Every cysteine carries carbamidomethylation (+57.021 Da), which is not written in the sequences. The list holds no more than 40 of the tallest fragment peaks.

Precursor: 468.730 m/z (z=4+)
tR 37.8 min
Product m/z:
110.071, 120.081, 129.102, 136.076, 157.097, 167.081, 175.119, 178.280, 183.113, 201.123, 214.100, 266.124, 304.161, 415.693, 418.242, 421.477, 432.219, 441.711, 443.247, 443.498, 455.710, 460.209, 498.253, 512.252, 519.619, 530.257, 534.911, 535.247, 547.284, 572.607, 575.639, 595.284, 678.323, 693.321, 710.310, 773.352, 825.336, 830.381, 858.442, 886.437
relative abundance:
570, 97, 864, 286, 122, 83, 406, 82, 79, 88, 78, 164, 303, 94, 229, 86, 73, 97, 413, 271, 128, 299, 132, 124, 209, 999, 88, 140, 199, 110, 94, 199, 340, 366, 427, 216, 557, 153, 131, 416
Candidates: {"GVIADRGSGTQHYPEER": "90%"}
Modifications: none
Elemental formula: C78H122N26O28
Theoretical neutral mass: 1870.8922 Da
Backbone bonds with an ion: 7 of 16
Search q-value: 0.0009
Source protein: SAFB-like transcription modulator (Sltm, Q8CH25)
Species: Mus musculus
Neutral mass: 1870.891 Da
Stretches of unproven order: G1-V2, A4-Q11, P14-E15
Peaks accounted for: 110.07 -> immonium H; 129.10 -> a_2; 136.08 -> immonium Y; 157.10 -> b_2; 175.12 -> y_1; 266.12 -> int. QH; 304.16 -> y_2; 415.69 -> y_6 2+; 530.26 -> y_4; 534.91 -> y_14 3+; 535.25 -> y_14 3+ M+1; 572.61 -> y_15 3+; 693.32 -> y_5; 830.38 -> y_6

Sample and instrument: The sample originates from Mus musculus. Cleavage enzyme: trypsin. Recorded with HCD fragmentation (instrument: LTQ Orbitrap).